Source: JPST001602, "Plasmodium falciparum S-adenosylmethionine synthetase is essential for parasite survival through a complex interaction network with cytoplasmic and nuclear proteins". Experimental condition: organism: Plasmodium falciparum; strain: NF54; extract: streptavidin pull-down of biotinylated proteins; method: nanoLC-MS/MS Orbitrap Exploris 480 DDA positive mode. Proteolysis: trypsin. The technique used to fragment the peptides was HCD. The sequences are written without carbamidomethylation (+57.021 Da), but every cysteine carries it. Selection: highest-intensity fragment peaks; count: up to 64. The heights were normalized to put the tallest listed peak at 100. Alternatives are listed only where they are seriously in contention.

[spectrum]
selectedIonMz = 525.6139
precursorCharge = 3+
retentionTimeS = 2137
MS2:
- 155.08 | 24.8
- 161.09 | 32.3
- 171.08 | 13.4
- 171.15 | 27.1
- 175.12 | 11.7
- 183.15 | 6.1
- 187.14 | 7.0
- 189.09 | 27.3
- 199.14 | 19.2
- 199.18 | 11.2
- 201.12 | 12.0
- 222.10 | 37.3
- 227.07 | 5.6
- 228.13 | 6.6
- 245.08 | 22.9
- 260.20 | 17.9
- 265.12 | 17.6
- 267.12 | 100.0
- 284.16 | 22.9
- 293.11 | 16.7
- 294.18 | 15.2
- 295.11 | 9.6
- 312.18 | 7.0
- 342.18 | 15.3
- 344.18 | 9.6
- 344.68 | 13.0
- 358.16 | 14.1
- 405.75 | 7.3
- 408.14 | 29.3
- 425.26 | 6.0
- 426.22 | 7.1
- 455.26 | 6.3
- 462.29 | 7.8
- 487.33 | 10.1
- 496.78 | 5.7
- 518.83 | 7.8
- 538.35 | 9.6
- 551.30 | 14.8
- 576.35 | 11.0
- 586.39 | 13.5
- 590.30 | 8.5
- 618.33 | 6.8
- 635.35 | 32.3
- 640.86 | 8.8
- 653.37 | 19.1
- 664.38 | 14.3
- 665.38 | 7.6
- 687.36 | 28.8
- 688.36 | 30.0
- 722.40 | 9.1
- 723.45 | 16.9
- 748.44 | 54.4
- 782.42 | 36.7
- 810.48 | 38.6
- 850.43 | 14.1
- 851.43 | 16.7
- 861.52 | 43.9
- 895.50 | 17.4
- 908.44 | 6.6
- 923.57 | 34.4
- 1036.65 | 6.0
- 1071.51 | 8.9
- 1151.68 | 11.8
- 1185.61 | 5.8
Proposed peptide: MYEDILSHVNILK
Certainty: near certain, 99%
Formula: C71H115N17O21S
Calculated monoisotopic mass: 1573.8174 Da
Intensity explained: 32%
Bonds covered: 11 of 12
Observed mass: 1573.820 Da
Order taken from the database: L12-K13
Peak annotations: y3 2+ = 187.14, y2 = 260.20, a2 = 267.12, b2 = 295.11, internal EDI = 358.16, y7 2+ = 405.75, internal YED = 408.14, y8 2+ = 462.29, y4 = 487.33, y9 2+ = 518.83, y10 2+ = 576.35, y5 = 586.39, y11 2+ = 640.86, y12 2+ = 722.40, y6 = 723.45, y7 = 810.48, y8 = 923.57, y9 = 1036.65, y10 = 1151.68